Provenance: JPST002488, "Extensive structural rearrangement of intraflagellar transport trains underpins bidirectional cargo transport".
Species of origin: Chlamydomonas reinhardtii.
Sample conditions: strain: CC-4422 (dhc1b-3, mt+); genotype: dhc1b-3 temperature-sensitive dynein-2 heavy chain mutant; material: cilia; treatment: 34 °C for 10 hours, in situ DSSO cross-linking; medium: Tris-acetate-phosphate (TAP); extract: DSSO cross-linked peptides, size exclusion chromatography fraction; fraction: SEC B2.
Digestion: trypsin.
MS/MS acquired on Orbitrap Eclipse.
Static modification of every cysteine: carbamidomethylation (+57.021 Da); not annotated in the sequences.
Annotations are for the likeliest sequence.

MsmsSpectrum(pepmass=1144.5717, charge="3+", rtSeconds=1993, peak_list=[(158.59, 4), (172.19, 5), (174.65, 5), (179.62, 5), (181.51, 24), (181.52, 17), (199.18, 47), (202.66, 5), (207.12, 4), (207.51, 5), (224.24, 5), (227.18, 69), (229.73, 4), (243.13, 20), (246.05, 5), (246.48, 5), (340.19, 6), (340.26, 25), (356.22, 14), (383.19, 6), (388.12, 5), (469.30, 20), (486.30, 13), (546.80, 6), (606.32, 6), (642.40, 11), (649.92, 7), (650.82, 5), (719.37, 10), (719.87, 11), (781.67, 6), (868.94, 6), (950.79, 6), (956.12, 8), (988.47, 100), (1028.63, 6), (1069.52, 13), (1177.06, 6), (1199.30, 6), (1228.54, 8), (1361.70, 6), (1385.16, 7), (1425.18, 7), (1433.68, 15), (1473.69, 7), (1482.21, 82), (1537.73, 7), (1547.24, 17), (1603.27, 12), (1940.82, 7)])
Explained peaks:
m/z 199.18: a2
m/z 227.18: b2
m/z 243.13: internal IE
m/z 340.19: internal IEP
m/z 340.26: b3
m/z 356.22: internal IIE
m/z 383.19: internal PPST
m/z 469.30: b4
m/z 486.30: y4
m/z 606.32: y10++
m/z 642.40: y5
m/z 719.37: y12++
m/z 719.87: y12++ M+1
m/z 868.94: y15++
m/z 1385.16: y24++
m/z 1433.68: y25++
m/z 1473.69: b26++
m/z 1482.21: y26++
m/z 1537.73: y27-H2O++
m/z 1603.27: y28++
Best hit: IIIEPPSTTQEEEVEGLEPEPVEEDRPLTR
Posterior probability: 90%
Other candidates: none close
Mods: none
Elemental formula: C148H239N37O56
Theoretical neutral mass: 3430.6991 Da
Intensity explained: 56%
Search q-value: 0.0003